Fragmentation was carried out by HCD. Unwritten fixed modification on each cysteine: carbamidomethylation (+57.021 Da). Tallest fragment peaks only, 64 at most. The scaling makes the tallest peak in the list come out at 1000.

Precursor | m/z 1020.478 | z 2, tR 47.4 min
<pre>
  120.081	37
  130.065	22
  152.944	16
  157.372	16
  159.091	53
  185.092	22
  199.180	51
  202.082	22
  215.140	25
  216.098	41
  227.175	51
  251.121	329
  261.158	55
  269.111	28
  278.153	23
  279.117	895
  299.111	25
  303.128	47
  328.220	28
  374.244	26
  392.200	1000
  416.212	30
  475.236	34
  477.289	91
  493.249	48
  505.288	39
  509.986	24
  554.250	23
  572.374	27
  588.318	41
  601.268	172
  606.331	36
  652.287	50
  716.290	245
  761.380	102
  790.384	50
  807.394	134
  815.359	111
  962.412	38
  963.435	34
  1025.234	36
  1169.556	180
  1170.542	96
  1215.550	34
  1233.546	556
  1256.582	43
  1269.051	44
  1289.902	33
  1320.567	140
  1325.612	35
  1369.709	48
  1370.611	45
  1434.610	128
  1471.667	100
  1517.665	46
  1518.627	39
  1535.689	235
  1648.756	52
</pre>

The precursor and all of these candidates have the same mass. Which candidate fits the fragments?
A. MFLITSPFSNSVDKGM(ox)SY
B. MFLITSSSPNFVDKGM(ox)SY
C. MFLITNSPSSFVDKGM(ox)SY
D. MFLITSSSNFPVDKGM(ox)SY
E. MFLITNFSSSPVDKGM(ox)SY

C
Matched ions (b and y): 11 for A, 12 for B, 15 for C, 11 for D and 12 for E.

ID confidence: 99%
Peak assignments: 392.200 [b3], 279.117 [b2], 1233.546 [y11], 251.121 [a2], 716.290 [y6], 1535.689 [y14], 601.268 [y5], 1320.567 [y12], 807.394 [b7], 1434.610 [y13], 815.359 [y7], 1471.667 [y14-CH4SO], 477.289 [a4], 261.158 [internal-FL], 1648.756 [y15], 199.180 [internal-LI-CO], 227.175 [internal-LI], 652.287 [y12-NH3²⁺], 790.384 [b7-NH3], 303.128 [internal-TNS], 1517.665 [y14-H2O], 1370.611 [y13-CH4SO], 1256.582 [y12-CH4SO], 216.098 [internal-TN], 588.318 [b5-H2O], 1518.627 [y14-NH3], 505.288 [b4], 962.412 [y8], 120.081 [imm. F], 606.331 [b5], 1215.550 [y11-H2O], 416.212 [internal-ITNS], 269.111 [y2], 328.220 [internal-LIT], 374.244 [internal-FLI], 215.140 [internal-IT], 185.092 [internal-SP], 202.082 [internal-NS]